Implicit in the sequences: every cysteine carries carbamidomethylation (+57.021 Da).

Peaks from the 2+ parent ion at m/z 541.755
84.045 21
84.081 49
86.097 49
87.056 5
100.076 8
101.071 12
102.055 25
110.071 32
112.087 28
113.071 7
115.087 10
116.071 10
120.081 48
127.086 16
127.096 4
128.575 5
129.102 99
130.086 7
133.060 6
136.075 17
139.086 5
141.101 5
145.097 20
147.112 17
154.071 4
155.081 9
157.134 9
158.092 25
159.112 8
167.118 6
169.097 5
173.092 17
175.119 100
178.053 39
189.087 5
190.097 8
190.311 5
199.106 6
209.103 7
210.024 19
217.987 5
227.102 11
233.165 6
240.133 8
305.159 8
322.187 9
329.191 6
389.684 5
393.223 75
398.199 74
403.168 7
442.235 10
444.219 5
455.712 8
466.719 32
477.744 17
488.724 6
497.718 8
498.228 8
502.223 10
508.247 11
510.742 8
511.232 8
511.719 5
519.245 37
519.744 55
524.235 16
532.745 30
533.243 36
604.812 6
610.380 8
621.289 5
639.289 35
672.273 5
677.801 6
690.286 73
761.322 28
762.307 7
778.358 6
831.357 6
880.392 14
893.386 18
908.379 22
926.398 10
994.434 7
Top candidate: ATDRMDAFR, probability 0.99
Formula: C44H71N15O15S; Monoisotopic mass: 1081.4975 Da; Intensity explained: 44%; Protein: Small ribosomal subunit protein uS5m (MRPS5, P82675); Position in protein: 261-269
Peaks accounted for: Imm-R-NH3 at 112.09, Imm-F at 120.08, a2+ at 145.10, b2-H2O+ at 155.08, y1-NH3+ at 158.09, b2+ at 173.09, y1+ at 175.12, y2-NH3+ at 305.16, y2+ at 322.19, y6-NH3++ at 389.68, y3+ at 393.22, y6++ at 398.20, b4+ at 444.22, y7++ at 455.71, y8-NH3++ at 497.72, y4+ at 508.25, precursor-H2O++ at 532.75, precursor-NH3++ at 533.24, y5+ at 639.29, b6-H2O+ at 672.27, b6+ at 690.29, b7+ at 761.32, y6-NH3+ at 778.36, y7-NH3+ at 893.39, y8-NH3+ at 994.43

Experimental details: The study's record names Homo sapiens and Mus musculus. Protein digestion was performed with trypsin. For these measurements the instrument was Q Exactive.